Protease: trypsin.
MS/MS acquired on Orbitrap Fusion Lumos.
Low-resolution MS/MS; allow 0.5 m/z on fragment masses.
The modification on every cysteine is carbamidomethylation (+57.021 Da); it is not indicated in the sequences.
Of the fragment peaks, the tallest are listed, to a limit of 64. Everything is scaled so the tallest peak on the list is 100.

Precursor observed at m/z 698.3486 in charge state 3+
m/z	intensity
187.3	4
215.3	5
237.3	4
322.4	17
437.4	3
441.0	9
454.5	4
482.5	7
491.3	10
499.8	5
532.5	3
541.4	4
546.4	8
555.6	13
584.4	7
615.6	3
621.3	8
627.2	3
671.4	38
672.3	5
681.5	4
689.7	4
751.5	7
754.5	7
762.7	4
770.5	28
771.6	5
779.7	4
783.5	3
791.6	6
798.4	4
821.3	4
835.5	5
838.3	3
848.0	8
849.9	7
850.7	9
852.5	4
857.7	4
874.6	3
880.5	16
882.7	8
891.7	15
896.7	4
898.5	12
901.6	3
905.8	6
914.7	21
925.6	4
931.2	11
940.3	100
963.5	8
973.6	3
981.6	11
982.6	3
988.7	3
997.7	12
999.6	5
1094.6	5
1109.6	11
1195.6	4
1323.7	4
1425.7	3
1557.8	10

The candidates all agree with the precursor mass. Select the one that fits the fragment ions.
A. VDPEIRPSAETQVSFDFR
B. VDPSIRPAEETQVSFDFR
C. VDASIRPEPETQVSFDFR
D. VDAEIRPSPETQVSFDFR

Answer: B
The counts of b and y ions that match are 16 for A, 18 for B, 14 for C and 15 for D.

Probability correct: 99%
Ion assignments: 187.3 a2 | 215.3 b2 | 322.4 y2 | 437.4 y3 | 441.0 y7-H2O 2+ | 584.4 y4 | 671.4 y5 | 672.3 y5 13C | 770.5 y6 | 771.6 y6 13C | 791.6 y13 2+ | 848.0 y14 2+ | 880.5 y7-H2O | 891.7 y15 2+ | 898.5 y7 | 931.2 y16-H2O 2+ | 940.3 y16 2+ | 981.6 y8-H2O | 988.7 y17-H2O 2+ | 997.7 y17 2+ | 999.6 y8 | 1094.6 b10 | 1195.6 b11 | 1323.7 b12 | 1425.7 y12